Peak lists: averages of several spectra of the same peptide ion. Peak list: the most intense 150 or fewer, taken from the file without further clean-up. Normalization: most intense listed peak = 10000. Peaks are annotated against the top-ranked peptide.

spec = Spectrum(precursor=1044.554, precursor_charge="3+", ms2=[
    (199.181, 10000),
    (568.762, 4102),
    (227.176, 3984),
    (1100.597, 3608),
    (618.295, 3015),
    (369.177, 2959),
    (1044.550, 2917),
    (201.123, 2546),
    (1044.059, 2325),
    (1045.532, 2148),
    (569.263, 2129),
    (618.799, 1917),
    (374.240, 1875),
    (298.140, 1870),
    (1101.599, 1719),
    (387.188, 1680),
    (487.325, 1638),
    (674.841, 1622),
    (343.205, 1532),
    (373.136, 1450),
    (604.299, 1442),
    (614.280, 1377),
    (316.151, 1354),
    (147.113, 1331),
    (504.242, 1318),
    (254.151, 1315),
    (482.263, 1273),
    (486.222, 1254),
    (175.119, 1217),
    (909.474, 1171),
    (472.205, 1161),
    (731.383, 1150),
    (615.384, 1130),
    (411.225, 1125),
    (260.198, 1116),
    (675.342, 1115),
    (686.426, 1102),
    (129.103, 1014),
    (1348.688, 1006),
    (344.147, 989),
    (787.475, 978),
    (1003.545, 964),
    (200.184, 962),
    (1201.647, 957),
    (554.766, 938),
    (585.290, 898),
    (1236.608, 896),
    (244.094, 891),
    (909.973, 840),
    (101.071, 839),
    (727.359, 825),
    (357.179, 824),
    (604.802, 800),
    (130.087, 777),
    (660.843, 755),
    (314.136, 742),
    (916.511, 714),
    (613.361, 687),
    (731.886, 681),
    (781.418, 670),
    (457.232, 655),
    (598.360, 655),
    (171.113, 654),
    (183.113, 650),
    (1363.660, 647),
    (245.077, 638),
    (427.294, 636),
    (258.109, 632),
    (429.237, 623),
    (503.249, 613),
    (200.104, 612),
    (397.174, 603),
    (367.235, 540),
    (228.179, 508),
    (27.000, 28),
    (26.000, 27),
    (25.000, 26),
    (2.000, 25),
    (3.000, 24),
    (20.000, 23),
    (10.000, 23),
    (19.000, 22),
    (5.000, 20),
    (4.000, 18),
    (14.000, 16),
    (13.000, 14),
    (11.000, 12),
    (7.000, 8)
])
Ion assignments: {"147.113": "y1", "260.198": "y2", "374.240": "y3", "487.325": "y4", "615.384": "y5", "686.426": "y6", "787.475": "y7", "916.511": "y8", "1003.545": "y9", "1100.597": "y10", "1201.647": "y11", "227.176": "b2", "613.361": "b6", "1348.688": "b12", "129.103": "y1-H2O", "130.087": "y1-NH3", "598.360": "y5-NH3", "199.181": "a2", "1044.550": "p^3+", "258.109": "internal-AAD", "298.140": "internal-DLS-H2O", "314.136": "internal-PSE", "316.151": "internal-DLS", "357.179": "internal-VAAD", "387.188": "internal-DLSA", "429.237": "internal-IDLS", "486.222": "internal-PSETA", "614.280": "internal-PSETAQ", "101.071": "immonium Q", "200.184": "a2 13C", "228.179": "b2 13C", "1101.599": "y10 13C"}
Best match: IIDLSAIQDEVILVAADLTPSETAQLNLK with a potassium ion in place of a proton (+37.956 Da) (unlocalised)
ID confidence: near certain, 98%
Source protein: Phosphoenolpyruvate-protein phosphotransferase (ptsI, P08839)
Position in protein: 146-174

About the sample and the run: Derived from Escherichia coli. The data were collected using HCD fragmentation.